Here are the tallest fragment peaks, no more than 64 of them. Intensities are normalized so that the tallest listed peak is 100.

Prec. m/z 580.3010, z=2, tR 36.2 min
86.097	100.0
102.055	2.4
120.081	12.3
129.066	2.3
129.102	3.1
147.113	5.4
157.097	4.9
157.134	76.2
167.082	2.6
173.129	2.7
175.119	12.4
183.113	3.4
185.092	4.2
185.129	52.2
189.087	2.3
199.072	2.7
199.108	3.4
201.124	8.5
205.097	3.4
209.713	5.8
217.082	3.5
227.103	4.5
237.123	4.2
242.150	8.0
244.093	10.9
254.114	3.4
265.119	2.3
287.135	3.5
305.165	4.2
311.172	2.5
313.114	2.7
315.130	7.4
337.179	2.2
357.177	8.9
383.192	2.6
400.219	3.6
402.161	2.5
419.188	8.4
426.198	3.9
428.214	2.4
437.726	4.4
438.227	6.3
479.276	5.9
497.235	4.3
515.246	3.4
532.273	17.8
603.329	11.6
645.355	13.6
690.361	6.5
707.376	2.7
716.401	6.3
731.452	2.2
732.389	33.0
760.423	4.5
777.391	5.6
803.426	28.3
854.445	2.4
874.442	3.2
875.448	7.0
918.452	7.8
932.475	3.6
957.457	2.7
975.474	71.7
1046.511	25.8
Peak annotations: 175.119 (y1) | 419.188 (y3) | 532.273 (y4) | 645.355 (y5) | 732.389 (y6) | 803.426 (y7) | 918.452 (y8) | 975.474 (y9) | 1046.511 (y10) | 185.129 (b2) | 242.150 (b3) | 357.177 (b4) | 428.214 (b5) | 515.246 (b6) | 287.135 (y2-NH3) | 402.161 (y3-NH3) | 957.457 (y9-H2O) | 497.235 (b6-H2O) | 157.134 (a2) | 400.219 (a5) | 129.066 (internal AG) | 173.129 (internal SI-CO) | 183.113 (internal SI-H2O) | 201.124 (internal SI) | 244.093 (internal AGD) | 315.130 (internal AGDA) | 86.097 (Imm-L/I) | 102.055 (Imm-E)
Call: LAGDASILDER
Confidence: 0.99
Mods: none | Source protein: Allophycocyanin beta chain (apcB, Q01952) | Termini: one end was not made by the enzyme | Order not fixed by the main ion series: D9-E10

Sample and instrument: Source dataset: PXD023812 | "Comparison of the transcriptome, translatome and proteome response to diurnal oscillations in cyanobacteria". The biological source of the sample is Synechocystis sp. PCC 6803 substr. GT-I. The sample: strain: PCC 6803 substrain GT-I; material: cells; medium: BG-11; setting: turbidostat photobioreactor, artificial day-night light regime, 7% CO2. The peptides come from proteins digested with trypsin. Fragment spectra were generated by HCD and measured on Q Exactive HF.